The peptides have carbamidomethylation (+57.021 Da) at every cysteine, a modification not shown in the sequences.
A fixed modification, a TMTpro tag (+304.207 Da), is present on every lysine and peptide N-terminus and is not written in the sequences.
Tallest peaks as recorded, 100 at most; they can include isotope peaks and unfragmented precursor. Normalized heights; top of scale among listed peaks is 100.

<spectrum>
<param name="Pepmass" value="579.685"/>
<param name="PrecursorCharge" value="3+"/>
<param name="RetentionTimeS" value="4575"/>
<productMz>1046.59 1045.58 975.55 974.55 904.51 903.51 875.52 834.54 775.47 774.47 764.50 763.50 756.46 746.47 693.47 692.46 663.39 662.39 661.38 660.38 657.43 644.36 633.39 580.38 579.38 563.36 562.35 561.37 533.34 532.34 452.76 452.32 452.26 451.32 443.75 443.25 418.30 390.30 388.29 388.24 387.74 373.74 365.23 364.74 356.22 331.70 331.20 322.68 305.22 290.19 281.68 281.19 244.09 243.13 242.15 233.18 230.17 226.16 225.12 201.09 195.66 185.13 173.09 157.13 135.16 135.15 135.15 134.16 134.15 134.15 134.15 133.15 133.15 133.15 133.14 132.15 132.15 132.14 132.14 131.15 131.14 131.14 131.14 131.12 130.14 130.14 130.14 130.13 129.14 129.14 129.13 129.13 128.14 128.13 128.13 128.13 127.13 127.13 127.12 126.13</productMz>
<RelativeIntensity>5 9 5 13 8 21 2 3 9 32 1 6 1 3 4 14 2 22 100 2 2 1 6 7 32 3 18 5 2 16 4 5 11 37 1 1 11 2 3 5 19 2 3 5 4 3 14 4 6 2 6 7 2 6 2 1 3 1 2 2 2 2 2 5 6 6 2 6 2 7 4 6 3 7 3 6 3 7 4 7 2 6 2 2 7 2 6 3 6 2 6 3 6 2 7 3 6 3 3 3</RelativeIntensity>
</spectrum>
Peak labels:
reporter	126.13
reporter	127.12
reporter	127.13
reporter	127.13
reporter	128.13
reporter	128.13
reporter	128.13
reporter	128.14
reporter	129.13
reporter	129.13
reporter	129.14
reporter	129.14
reporter	130.13
reporter	130.14
reporter	130.14
reporter	130.14
reporter	131.14
reporter	131.14
reporter	131.14
reporter	131.15
reporter	132.14
reporter	132.14
reporter	132.15
reporter	132.15
reporter	133.14
reporter	133.15
reporter	133.15
reporter	133.15
reporter	134.15
reporter	134.15
reporter	134.15
reporter	134.16
reporter	135.15
reporter	135.15
reporter	135.16
int. AL-28	157.13
int. EA-28	173.09
int. AL	185.13
int. EA	201.09
int. EL-18	225.12
y1^2+	226.16
int. LQ	242.15
int. EL	243.13
int. NE	244.09
y2-17^2+	281.68
y2^2+	290.19
cleaved tag	305.22
y4-17^2+	373.74
a1	390.30
b1	418.30
y1	451.32
y1 M+1	452.32
b2	532.34
b2 M+1	533.34
y2-18	561.37
y2-17	562.35
y2-17 M+1	563.36
a3	633.39
b3-17	644.36
y9^2+	660.38
b3	661.38
b3 M+1	662.39
b3 M+2	663.39
y3	692.46
y3 M+1	693.47
y4-17	746.47
b4-18	756.46
y4	763.50
y4 M+1	764.50
b4	774.47
b4 M+1	775.47
y5	834.54
a5	875.52
b5	903.51
b5 M+1	904.51
b6	974.55
b6 M+1	975.55
b7	1045.58
b7 M+1	1046.59
Peptide: INELEAALQK
Confidence: 99%
Mods: only the fixed ones; Monoisotopic mass: 1736.0329 Da; Bond coverage: 9 of 9; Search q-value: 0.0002; From protein: Protein Hook homolog 1 (HOOK1, Q9UJC3); Species: Homo sapiens; Order not fixed by the main ion series: none

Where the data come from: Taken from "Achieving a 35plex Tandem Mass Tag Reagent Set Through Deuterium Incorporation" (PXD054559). Sample species: Homo sapiens. Sample details: material: cells. Proteins were proteolysed with trypsin. Fragmentation method: HCD.